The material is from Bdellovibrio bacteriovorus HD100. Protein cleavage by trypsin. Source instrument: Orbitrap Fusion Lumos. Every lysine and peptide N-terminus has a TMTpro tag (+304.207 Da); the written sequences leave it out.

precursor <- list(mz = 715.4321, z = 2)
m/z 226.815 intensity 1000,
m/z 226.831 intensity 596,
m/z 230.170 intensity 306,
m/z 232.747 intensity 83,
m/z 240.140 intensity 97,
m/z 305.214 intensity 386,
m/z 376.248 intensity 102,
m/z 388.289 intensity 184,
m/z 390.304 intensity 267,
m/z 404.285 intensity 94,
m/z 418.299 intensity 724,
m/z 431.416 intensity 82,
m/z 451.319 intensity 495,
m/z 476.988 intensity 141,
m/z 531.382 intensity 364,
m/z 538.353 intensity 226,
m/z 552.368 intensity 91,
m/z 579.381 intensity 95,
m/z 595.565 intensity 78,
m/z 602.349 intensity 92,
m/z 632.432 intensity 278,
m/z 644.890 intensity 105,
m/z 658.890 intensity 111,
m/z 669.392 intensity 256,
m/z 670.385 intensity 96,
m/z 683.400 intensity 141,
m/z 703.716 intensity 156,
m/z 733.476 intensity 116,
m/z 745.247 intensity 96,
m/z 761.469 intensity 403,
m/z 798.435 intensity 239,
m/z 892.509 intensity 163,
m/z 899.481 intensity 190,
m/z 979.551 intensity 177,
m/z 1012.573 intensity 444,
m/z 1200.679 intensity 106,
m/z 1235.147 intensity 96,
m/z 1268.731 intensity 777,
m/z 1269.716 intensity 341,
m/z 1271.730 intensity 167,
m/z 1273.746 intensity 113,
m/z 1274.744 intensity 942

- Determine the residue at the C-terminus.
  Lysine (K).

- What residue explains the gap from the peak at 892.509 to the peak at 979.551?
  The residue matching the gap of 87.042 is serine (S), residue mass 87.032.

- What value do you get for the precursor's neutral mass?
  The neutral mass is 1428.850 Da, from (m/z − 1.00728) × 2.

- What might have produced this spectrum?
  1) ILTEMSK	confident

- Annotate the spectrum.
  y(1) = 451.32 | y(2) = 538.35 | y(3) = 669.39 | y(4) = 798.44 | y(5) = 899.48 | y(6) = 1012.57 | b(1) = 418.30 | b(2) = 531.38 | b(3) = 632.43 | b(4) = 761.47 | b(5) = 892.51 | b(6) = 979.55 | a(1) = 390.30 | a(4) = 733.48 | intact tag = 305.21